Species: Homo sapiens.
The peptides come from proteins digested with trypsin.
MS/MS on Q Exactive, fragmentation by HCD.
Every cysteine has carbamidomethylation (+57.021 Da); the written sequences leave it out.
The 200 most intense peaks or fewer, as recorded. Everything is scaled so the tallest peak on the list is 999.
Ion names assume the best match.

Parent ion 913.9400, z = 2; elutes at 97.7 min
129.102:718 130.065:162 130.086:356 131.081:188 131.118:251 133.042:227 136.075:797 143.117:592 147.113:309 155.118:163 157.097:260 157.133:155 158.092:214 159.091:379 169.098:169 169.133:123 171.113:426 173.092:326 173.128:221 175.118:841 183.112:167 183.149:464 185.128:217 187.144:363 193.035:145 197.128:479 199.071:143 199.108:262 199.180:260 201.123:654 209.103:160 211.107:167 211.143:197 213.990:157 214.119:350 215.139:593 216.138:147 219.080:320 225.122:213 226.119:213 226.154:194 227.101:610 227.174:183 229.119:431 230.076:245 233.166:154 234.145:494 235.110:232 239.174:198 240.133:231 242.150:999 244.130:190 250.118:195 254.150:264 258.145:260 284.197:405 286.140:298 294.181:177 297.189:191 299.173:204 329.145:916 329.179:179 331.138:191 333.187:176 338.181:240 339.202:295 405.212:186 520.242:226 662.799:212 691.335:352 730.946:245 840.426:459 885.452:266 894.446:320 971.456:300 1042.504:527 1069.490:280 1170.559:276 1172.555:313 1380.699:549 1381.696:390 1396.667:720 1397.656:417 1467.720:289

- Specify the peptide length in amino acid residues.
  It has 17 residues.

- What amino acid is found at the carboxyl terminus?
  Arginine [R].

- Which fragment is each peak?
    175.118 y1 +R
  840.426 y8
  971.456 y9 +M
  1042.504 y10 +A
  1170.559 y11 +Q
  1380.699 y13 +PL
  1467.720 y14 +S
  229.119 b2 +EV
  158.092 y1-NH3
  211.107 b2-H2O
  201.123 a2
  329.179 int. TVAG
  339.202 int. PLQ
  136.075 imm(Y)
  1381.696 y13 isotope

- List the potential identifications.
  1. EVMSPLQAMSSYTVAGR (confident, 99%)

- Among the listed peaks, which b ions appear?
  b2.